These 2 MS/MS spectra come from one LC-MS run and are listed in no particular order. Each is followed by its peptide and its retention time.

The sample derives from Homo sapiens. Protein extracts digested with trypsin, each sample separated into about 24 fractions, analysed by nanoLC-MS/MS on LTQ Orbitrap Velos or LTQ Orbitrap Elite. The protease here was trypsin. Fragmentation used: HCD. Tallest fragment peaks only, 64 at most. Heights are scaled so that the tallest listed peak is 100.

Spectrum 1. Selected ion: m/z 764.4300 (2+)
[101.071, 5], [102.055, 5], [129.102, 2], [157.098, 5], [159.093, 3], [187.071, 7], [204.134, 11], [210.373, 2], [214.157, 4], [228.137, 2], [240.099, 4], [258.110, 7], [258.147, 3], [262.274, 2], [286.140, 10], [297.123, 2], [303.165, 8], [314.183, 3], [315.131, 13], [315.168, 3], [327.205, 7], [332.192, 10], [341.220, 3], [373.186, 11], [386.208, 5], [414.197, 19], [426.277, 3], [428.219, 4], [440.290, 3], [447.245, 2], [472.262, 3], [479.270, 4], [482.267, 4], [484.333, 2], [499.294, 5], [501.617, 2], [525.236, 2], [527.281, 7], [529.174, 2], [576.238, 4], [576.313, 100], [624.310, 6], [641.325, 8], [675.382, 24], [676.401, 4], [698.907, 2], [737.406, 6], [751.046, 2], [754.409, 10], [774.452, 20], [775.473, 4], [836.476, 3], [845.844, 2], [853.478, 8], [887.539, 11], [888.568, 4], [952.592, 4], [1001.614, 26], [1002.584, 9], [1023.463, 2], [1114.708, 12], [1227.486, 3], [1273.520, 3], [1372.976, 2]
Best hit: VGEQLNLVVPFQGK 0.99
Ion assignments:
101.071,immonium Q
102.055,immonium E
129.102,a2
157.098,b2
187.071,internal GE
204.134,y2
240.099,internal EQ-H2O
258.110,internal EQ
258.147,a3
286.140,b3
314.183,y3-H2O
315.131,internal GEQ
315.168,y3-NH3
327.205,internal NLV
332.192,y3
341.220,internal LNL
373.186,internal PFQ
414.197,b4
440.290,internal LNLV
527.281,b5
576.313,y5
641.325,b6
675.382,y6
754.409,b7
774.452,y7
853.478,b8
887.539,y8
Eluted at 50.8 min

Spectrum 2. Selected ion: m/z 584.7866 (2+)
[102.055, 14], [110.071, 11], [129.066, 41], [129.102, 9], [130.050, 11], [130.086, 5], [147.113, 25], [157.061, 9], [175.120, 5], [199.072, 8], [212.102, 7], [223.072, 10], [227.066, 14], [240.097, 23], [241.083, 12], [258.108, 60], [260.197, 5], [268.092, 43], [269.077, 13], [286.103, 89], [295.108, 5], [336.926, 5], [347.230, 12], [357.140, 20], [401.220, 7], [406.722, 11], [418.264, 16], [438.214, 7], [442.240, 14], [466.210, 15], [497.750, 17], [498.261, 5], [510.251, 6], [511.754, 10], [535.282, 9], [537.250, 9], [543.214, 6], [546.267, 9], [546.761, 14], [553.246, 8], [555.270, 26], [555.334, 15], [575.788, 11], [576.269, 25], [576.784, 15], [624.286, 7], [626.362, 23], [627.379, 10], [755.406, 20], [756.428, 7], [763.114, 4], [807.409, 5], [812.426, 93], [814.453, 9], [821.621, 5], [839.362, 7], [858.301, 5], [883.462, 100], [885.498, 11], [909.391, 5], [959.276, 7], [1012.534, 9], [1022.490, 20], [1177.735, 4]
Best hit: [+42.0106]-NEAGEAHASIK 0.90
Ion assignments:
102.055,immonium E
110.071,immonium H
129.066,a1
129.102,y1-H2O
130.086,y1-NH3
147.113,y1
157.061,b1
258.108,a2
260.197,y2
268.092,b2-H2O
269.077,b2-NH3
286.103,b2
347.230,y3
357.140,b3
406.722,y8²⁺
418.264,y4
442.240,y9²⁺
497.750,y10-H2O²⁺
576.269,prec-NH3²⁺
626.362,y6
755.406,y7
812.426,y8
883.462,y9
Eluted at 17.5 min